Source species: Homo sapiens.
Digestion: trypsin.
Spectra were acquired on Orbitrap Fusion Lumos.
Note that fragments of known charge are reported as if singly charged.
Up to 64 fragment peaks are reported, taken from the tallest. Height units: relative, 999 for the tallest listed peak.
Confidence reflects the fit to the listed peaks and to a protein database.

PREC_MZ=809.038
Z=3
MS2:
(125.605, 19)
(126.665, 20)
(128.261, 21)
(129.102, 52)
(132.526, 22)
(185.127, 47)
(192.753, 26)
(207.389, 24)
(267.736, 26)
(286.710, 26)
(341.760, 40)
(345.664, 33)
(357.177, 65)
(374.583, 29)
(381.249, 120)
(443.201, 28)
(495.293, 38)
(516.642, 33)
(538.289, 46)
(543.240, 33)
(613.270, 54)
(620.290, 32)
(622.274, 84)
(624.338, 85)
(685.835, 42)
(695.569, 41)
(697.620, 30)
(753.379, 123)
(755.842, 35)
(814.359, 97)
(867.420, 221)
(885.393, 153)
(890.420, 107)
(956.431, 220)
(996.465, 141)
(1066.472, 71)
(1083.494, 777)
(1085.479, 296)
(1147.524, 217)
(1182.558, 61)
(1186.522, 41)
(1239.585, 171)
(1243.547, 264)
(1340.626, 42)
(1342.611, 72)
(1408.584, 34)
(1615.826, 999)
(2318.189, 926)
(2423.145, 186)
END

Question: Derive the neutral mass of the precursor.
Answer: That works out to 2424.092 Da: (m/z − 1.00728) × 3.

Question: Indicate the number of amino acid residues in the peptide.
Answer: Number of residues: 22.

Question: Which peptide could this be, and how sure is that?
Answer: SR(+10)EQSSEAAETGVSENEENPVR(+10)
Assignment confidence: very high
Not ruled out: nothing close

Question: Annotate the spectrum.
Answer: 185.127 is y1, 381.249 is y3, 443.201 is b8 2+, 495.293 is y4, 543.240 is b10 2+, 613.270 is b12-H2O 2+, 620.290 is y11 2+, 622.274 is b12 2+, 624.338 is y5, 753.379 is y6, 814.359 is b7, 867.420 is y7, 885.393 is b8, 956.431 is b9, 996.465 is y8, 1066.472 is y9-NH3, 1083.494 is y9, 1085.479 is b10, 1182.558 is y10, 1186.522 is b11, 1239.585 is y11, 1243.547 is b12, 1340.626 is y12, 1342.611 is b13

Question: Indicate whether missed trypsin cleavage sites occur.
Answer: Zero missed sites.

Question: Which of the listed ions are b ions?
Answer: b7, b8, b9, b10, b11, b12 and b13.

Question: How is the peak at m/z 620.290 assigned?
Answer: m/z 620.290 represents y11 2+, namely the last 11 residues (GVSENEENPVR), charge 2+.

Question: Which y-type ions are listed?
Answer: y1, y3, y4, y5, y6, y7, y8, y9, y10, y11 and y12.